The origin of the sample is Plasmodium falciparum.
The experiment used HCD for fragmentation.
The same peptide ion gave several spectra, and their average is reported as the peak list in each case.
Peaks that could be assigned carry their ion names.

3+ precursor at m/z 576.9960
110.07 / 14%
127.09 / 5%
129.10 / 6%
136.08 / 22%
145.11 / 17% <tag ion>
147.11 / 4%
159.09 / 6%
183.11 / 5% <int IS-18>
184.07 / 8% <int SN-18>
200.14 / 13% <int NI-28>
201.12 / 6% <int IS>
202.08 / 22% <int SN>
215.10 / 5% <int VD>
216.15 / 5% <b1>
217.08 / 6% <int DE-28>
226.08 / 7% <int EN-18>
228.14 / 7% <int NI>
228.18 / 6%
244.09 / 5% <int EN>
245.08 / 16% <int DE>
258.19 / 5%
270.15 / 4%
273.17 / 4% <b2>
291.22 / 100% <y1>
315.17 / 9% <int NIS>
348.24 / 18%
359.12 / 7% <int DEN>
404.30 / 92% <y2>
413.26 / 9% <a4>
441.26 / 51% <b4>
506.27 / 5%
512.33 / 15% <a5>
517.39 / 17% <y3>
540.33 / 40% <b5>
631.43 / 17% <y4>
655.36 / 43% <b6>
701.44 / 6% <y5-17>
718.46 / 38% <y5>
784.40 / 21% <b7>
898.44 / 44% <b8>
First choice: [+144.1021]-AGPAVDENISNILK[+144.1021] - 0.99
Theoretical neutral mass: 1727.9661 Da; Backbone bonds with an ion: 12 of 13; Residues the ladder does not order: P3-A4